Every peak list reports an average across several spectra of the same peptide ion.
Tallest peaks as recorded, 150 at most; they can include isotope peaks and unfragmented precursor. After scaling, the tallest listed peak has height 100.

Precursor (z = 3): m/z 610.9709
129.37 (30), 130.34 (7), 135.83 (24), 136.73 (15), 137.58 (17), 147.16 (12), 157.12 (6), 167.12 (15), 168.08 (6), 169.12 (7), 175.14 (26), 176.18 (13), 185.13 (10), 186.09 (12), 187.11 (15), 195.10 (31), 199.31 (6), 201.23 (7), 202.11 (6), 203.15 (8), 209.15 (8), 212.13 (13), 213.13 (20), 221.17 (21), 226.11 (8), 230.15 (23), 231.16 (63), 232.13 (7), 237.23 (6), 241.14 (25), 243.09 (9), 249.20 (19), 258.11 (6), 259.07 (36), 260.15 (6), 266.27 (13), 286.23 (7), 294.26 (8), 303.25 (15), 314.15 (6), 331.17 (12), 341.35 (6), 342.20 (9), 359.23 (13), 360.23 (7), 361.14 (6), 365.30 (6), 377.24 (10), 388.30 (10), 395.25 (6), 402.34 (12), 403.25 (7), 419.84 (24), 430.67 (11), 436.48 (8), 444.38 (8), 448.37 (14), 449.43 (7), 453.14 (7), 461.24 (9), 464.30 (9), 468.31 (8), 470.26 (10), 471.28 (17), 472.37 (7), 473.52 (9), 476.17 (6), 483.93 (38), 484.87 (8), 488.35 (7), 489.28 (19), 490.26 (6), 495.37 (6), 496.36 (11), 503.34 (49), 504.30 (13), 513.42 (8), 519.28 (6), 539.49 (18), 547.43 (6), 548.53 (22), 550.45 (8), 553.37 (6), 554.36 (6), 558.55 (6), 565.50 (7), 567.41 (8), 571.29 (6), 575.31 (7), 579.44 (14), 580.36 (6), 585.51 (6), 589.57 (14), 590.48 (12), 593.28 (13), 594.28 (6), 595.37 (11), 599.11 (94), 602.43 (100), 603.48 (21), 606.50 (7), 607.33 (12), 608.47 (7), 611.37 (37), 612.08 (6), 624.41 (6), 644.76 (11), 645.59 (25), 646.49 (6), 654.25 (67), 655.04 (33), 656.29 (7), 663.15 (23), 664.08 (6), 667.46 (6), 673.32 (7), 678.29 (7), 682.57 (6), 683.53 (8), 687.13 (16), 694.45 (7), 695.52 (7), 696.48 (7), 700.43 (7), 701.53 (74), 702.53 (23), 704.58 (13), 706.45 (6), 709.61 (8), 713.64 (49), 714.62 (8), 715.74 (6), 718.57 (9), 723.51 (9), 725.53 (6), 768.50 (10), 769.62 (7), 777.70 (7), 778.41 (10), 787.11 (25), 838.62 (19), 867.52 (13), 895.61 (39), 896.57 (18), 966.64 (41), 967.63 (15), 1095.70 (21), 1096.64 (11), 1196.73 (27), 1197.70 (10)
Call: EEFTQTEAGHVVTVQR
Confidence: very high
Close rivals: nothing close
Theoretical neutral mass: 1829.8908 Da | Explained intensity: 44% | Backbone bonds with an ion: 14 of 15
Peak labels:
mz,ion
175.14,y1
303.25,y2
402.34,y3
503.34,y4
602.43,y5
701.53,y6
838.62,y7
419.84,y7(2+)
895.61,y8
448.37,y8(2+)
966.64,y9
483.93,y9(2+)
1095.70,y10
548.53,y10(2+)
1196.73,y11
599.11,y11(2+)
663.15,y12(2+)
713.64,y13(2+)
787.11,y14(2+)
259.07,b2
286.23,y2-NH3
683.53,y6-H2O
241.14,b2-H2O
489.28,b4-H2O
231.16,a2
490.26,b4-H2O 13C
504.30,y4 13C
603.48,y5 13C
702.53,y6 13C
896.57,y8 13C
967.63,y9 13C
1096.64,y10 13C
1197.70,y11 13C

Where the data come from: The origin of the sample is Zea mays. Fragmentation was done with HCD. Fragment tolerance: 0.5 m/z.